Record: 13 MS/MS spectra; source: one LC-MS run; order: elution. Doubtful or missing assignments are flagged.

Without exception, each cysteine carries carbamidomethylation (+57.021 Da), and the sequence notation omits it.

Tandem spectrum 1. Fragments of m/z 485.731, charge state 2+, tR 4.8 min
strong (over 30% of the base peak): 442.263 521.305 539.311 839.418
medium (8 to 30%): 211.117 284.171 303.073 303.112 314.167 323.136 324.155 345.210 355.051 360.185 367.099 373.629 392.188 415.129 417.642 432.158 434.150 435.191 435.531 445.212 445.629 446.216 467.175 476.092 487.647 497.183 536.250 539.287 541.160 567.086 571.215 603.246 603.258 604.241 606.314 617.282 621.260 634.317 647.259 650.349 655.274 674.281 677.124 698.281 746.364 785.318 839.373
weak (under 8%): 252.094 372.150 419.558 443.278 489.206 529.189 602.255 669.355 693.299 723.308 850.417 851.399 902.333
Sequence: MGNEPPPTK
Est. probability: 99%
Observed mass: 969.447 Da
Peak labels:
mz,ion
539.311,y5
442.263,y4
839.418,y8
521.305,y5-H2O
324.155,int. EPP
650.349,y6-H2O
432.158,b4
415.129,b4-NH3
303.112,b3
345.210,y3
723.308,b7

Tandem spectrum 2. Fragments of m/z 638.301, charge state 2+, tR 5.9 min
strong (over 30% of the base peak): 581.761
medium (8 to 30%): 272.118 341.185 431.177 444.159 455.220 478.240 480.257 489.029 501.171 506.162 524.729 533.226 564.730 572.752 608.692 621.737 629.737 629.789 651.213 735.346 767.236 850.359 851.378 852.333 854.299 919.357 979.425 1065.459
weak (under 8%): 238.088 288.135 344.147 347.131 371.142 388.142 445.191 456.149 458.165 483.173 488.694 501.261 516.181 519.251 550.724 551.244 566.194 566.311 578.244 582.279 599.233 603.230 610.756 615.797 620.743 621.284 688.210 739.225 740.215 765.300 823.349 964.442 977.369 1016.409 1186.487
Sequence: IPSQDQEHGHK
Est. probability: 45%
Close rivals: another sequence or form 55%
Observed mass: 1274.587 Da
Peak labels:
mz,ion
581.761,y10^2+
1065.459,y9
524.729,y9-NH3^2+
572.752,y10-H2O^2+
629.789,prec-NH3^2+
735.346,y6

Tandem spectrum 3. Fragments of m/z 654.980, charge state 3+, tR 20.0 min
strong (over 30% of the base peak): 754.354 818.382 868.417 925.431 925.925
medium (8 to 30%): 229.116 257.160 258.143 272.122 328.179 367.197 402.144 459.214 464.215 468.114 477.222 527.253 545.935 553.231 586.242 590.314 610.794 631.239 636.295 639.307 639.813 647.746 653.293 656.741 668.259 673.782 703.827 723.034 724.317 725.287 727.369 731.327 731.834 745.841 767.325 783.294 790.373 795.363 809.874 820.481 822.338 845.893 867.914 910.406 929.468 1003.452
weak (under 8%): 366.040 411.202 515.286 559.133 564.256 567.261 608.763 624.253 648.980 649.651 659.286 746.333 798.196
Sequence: LDVGATEGHDLQHISN[+0.9840]QK
Est. probability: 90%
Close rivals: LDVGATEGHDLQHISNQ[+0.9840]K 5%
Observed mass: 1961.918 Da
Peak labels for the leading candidate:
mz,ion
818.382,y15^2+
925.925,y17^2+ isotope
868.417,y16^2+ isotope
925.431,y17^2+
754.354,y13^2+
867.914,y16^2+
745.841,y13-NH3^2+
727.369,y6
257.160,y2-H2O
590.314,y5
610.794,y10^2+
328.179,b3
639.813,y11^2+ isotope
477.222,y4
639.307,y11^2+
229.116,b2
272.122,int. DVG
258.143,y2-NH3
459.214,y4-H2O
809.874,y15-NH3^2+
367.197,b4-H2O
703.827,y12^2+
648.980,prec-H2O^3+

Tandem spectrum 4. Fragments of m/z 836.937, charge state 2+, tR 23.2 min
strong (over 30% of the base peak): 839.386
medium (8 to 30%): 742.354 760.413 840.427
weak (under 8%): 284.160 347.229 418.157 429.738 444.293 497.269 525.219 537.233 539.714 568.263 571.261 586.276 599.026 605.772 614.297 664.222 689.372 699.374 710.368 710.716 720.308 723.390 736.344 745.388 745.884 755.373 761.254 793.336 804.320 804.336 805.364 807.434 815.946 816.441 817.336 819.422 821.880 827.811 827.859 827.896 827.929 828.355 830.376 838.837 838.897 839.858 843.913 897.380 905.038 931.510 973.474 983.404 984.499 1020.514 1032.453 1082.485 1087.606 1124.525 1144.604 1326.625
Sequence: ALAENSGVK[+43.0058]ANEVISK
Est. probability: 40%
Close rivals: another sequence or form 60%
Observed mass: 1671.859 Da
Peak labels:
mz,ion
742.354,b8
760.413,y7
347.229,y3
931.510,y8
827.929,prec-H2O^2+
984.499,b10
568.263,b6-H2O
586.276,b6
1087.606,y10
689.372,y6
755.373,b15-NH3^2+
605.772,b12-NH3^2+
614.297,b12^2+

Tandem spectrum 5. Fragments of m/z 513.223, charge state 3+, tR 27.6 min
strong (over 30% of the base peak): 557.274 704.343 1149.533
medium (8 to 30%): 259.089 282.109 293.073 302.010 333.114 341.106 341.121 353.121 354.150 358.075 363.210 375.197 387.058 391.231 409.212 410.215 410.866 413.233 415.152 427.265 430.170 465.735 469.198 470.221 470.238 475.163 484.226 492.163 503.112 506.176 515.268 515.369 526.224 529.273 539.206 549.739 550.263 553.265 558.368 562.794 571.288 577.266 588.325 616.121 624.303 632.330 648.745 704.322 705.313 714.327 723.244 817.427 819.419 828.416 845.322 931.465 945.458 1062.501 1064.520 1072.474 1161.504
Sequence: MCPSMNLFSHGTR
Est. probability: 99%
Observed mass: 1536.647 Da
Peak labels:
mz,ion
557.274,y5
704.343,y6
1149.533,y10
470.238,y4
817.427,y7
430.170,int. PSMN
1062.501,y9
931.465,y8
409.212,y7^2+
375.197,int. NLF

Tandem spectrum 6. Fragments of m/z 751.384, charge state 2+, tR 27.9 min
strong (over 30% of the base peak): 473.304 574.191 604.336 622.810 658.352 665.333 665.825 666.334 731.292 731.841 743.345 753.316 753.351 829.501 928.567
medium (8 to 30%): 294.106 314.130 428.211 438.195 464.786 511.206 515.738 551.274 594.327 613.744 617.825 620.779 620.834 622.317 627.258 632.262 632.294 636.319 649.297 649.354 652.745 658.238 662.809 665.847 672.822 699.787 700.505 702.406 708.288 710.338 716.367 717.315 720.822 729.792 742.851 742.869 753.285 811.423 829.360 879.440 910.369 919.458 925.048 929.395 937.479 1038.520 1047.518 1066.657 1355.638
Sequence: ADEEEVKVEVINK
Est. probability: 45%
Close rivals: another sequence or form 55%
Observed mass: 1500.753 Da
Peak labels:
mz,ion
658.352,y11^2+
473.304,y4
574.191,b5
829.501,y7
928.567,y8
1355.638,b12
742.869,prec-NH3^2+
464.786,y8^2+
649.354,y11-H2O^2+

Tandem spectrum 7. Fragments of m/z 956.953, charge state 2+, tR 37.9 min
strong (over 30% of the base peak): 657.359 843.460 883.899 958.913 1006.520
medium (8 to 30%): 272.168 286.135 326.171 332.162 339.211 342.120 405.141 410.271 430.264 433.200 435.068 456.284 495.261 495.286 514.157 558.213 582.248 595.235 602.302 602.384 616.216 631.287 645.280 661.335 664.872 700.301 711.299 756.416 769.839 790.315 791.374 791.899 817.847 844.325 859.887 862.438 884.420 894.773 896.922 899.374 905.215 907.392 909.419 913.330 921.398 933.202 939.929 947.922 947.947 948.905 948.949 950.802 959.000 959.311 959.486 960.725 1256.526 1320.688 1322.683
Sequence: TMVTCGGTVYSVGGSIAPR
Est. probability: 90%
Observed mass: 1911.891 Da
Peak labels:
mz,ion
1006.520,y10
657.359,y7
843.460,y9
907.392,b9
456.284,y4
272.168,y2
947.947,prec-H2O^2+
332.162,b3
790.315,b8-H2O
791.374,y16^2+
1320.688,y14
433.200,b4
756.416,y8

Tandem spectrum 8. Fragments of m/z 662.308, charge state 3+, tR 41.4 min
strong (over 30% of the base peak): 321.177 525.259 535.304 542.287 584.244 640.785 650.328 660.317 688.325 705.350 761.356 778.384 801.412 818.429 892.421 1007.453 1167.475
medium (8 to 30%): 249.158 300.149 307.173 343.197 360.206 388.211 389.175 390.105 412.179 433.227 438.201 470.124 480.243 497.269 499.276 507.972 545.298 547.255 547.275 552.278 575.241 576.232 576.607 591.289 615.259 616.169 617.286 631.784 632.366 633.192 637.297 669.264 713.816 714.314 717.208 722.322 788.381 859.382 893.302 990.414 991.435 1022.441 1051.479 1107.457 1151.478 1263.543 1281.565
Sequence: ADLAK[+43.0058]YICDNQDTISSK
Est. probability: 90%
Observed mass: 1983.902 Da
Peak labels:
mz,ion
650.328,y6
542.287,b5
1007.453,y9
778.384,y7
688.325,b6-NH3
535.304,y5
705.350,b6
761.356,y7-NH3
1167.475,y10
525.259,b5-NH3
801.412,b7-NH3
892.421,y8
818.429,b7
584.244,y10^2+
321.177,y3
640.785,y11^2+
300.149,b3
631.784,y11-H2O^2+
390.105,int. CDN
575.241,y10-H2O^2+
1263.543,y11-NH3
722.322,y12^2+
547.255,b9^2+
990.414,y9-NH3
438.201,y8-NH3^2+

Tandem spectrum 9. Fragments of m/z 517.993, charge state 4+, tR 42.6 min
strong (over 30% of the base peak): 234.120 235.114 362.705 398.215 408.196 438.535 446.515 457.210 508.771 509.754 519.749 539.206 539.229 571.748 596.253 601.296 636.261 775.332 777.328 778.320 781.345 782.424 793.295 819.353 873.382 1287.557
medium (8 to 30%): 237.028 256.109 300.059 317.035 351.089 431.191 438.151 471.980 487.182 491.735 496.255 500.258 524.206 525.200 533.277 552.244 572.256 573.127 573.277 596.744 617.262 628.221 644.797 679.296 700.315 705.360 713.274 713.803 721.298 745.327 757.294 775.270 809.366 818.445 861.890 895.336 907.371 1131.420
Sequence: no peptide assigned
Observed mass: 2067.943 Da

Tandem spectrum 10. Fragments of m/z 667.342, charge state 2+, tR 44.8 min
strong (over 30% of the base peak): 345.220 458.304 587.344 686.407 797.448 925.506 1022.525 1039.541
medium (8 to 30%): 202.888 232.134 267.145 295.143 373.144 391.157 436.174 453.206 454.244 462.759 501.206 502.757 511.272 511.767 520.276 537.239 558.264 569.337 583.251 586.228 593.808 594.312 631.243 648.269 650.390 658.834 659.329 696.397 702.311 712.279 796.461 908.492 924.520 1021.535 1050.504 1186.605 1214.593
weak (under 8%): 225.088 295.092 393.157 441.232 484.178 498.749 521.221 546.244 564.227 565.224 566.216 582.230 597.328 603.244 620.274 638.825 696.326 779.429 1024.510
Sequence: FFNQQ[-17.0265]VEILGR
Est. probability: 75%
Close rivals: another sequence or form 25%
Observed mass: 1332.669 Da
Peak labels:
mz,ion
1039.541,y9
587.344,y5
686.407,y6
345.220,y3
797.448,y7
458.304,y4
1022.525,y9-NH3
925.506,y8
569.337,y5-H2O
1186.605,y10
537.239,b4
511.272,y9-H2O^2+
631.243,b5-NH3
648.269,b5
520.276,y9^2+
453.206,int. NQQ[-17.0265]V
594.312,y10^2+ isotope
1021.535,y9-H2O
295.143,b2
267.145,a2
501.206,int. FNQQ[-17.0265]
659.329,prec-NH3^2+ isotope
454.244,y8-H2O^2+
593.808,y10^2+
658.834,prec-NH3^2+
232.134,y2
511.767,y9-NH3^2+
620.274,a5
779.429,y7-H2O

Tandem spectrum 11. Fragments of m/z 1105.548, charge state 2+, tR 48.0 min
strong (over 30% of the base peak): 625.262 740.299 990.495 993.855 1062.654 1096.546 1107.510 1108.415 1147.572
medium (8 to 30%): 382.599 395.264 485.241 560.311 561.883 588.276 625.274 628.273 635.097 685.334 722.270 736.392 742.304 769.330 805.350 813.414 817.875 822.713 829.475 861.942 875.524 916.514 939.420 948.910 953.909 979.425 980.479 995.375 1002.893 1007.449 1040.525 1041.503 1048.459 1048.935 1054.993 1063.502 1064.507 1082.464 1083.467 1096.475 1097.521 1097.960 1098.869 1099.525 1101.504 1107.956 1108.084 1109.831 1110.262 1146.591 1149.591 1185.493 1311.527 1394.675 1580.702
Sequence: ETAWHDPIIPAQYQ[+0.9840]VPSTR
Est. probability: 25%
Close rivals: ETAWHDPIIPAQ[+0.9840]YQVPSTR 15%; ETAWHDPIIPAQYQVPSTR with an M+1 precursor 5%; another sequence or form 55%
Observed mass: 2209.081 Da
Peak labels for the leading candidate:
mz,ion
1096.546,prec-H2O^2+
1147.572,y10
990.495,y17^2+
740.299,b6
817.875,b14-NH3^2+
861.942,y15^2+
625.274,b5
1063.502,b9

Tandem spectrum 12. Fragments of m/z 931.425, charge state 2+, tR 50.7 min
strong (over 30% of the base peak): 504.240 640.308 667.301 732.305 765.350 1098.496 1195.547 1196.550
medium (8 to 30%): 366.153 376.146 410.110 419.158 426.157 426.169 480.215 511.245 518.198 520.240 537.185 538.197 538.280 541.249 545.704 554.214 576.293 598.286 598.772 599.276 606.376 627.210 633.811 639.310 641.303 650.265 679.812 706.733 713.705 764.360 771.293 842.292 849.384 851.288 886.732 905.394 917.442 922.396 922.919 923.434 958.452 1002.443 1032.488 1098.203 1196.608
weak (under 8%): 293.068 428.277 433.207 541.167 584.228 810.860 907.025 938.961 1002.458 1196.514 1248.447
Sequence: LQFDYPPPATPHCTAF
Est. probability: 85%
Close rivals: another sequence or form 15%
Observed mass: 1860.835 Da
Peak labels:
mz,ion
1196.550,y11 isotope
1195.547,y11
667.301,b5
1098.496,y10
504.240,b4
732.305,y6
639.310,a5
598.286,y11^2+
764.360,b6
376.146,int. DYP
679.812,y12^2+
650.265,b5-NH3
958.452,b8
922.919,prec-NH3^2+
810.860,y14^2+

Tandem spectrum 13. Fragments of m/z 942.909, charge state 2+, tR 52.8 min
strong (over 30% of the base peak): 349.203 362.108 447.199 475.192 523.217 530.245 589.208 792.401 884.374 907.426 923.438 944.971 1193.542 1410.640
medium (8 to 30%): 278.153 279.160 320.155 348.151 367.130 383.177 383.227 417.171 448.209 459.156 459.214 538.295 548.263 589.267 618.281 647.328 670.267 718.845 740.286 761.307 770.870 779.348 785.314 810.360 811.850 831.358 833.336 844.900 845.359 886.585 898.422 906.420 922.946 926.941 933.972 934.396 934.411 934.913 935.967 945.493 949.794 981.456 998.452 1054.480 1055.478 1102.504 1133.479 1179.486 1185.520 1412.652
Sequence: CSNLPQMGITNFEDMK
Est. probability: 85%
Close rivals: another sequence or form 15%
Observed mass: 1883.803 Da
Peak labels:
mz,ion
475.192,b4
362.108,b3
1410.640,y12
447.199,a4
884.374,y7
831.358,b7
278.153,y2
934.913,prec-NH3^2+ isotope
1102.504,b10
810.360,y14-H2O^2+
934.411,prec-NH3^2+
1054.480,y9
1185.520,y10

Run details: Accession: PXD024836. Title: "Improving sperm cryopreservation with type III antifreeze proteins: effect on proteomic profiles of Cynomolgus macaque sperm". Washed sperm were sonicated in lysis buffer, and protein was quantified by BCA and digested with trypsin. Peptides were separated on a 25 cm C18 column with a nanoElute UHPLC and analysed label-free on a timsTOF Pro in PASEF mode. The proteins underwent trypsin digestion. Measured on timsTOF Pro.